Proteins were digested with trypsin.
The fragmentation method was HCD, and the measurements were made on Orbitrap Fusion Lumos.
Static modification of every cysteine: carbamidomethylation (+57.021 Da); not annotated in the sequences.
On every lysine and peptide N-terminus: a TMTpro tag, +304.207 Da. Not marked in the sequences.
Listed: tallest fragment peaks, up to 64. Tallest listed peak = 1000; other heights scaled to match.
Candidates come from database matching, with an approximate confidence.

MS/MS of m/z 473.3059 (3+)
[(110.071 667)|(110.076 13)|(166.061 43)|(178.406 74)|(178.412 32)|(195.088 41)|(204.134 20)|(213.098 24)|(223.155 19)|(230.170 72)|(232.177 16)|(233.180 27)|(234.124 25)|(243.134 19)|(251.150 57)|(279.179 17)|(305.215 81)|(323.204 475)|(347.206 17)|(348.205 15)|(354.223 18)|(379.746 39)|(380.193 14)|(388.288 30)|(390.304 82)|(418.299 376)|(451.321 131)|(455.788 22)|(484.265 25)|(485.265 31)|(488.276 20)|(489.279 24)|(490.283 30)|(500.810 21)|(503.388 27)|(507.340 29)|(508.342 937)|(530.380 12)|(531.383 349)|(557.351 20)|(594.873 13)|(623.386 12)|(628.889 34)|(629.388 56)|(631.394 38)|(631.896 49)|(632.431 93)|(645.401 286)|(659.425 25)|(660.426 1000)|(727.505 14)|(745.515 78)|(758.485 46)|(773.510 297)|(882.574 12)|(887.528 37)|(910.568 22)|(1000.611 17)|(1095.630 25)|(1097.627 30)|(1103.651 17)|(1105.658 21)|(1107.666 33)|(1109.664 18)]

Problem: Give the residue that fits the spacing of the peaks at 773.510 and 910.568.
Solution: The gap comes to 137.058. The residue that fits is histidine (H), residue mass 137.059.

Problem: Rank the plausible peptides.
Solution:
1. LIEIHGK | secure, 99%

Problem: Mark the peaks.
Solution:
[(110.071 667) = imm. H|(110.076 13) = none|(166.061 43) = none|(178.406 74) = none|(178.412 32) = none|(195.088 41) = internal HG|(204.134 20) = none|(213.098 24) = none|(223.155 19) = internal IH-CO|(230.170 72) = none|(232.177 16) = none|(233.180 27) = none|(234.124 25) = none|(243.134 19) = internal IE|(251.150 57) = internal IH|(279.179 17) = none|(305.215 81) = whole tag|(323.204 475) = y3^2|(347.206 17) = none|(348.205 15) = none|(354.223 18) = none|(379.746 39) = y4^2|(380.193 14) = internal EIH|(388.288 30) = none|(390.304 82) = a1|(418.299 376) = b1|(451.321 131) = y1|(455.788 22) = b5^2|(484.265 25) = none|(485.265 31) = none|(488.276 20) = none|(489.279 24) = none|(490.283 30) = none|(500.810 21) = y6^2|(503.388 27) = a2|(507.340 29) = none|(508.342 937) = y2|(530.380 12) = none|(531.383 349) = b2|(557.351 20) = none|(594.873 13) = none|(623.386 12) = none|(628.889 34) = none|(629.388 56) = none|(631.394 38) = none|(631.896 49) = none|(632.431 93) = a3|(645.401 286) = y3|(659.425 25) = none|(660.426 1000) = b3|(727.505 14) = none|(745.515 78) = a4|(758.485 46) = y4|(773.510 297) = b4|(882.574 12) = a5|(887.528 37) = y5|(910.568 22) = b5|(1000.611 17) = y6|(1095.630 25) = none|(1097.627 30) = none|(1103.651 17) = none|(1105.658 21) = none|(1107.666 33) = none|(1109.664 18) = none]

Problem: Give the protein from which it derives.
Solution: BOS complex subunit NOMO1 (NOMO1, Q15155), residues 792 to 798 (shared; other genes: 2).

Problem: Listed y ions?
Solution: y1, y2, y3, y4, y5 and y6.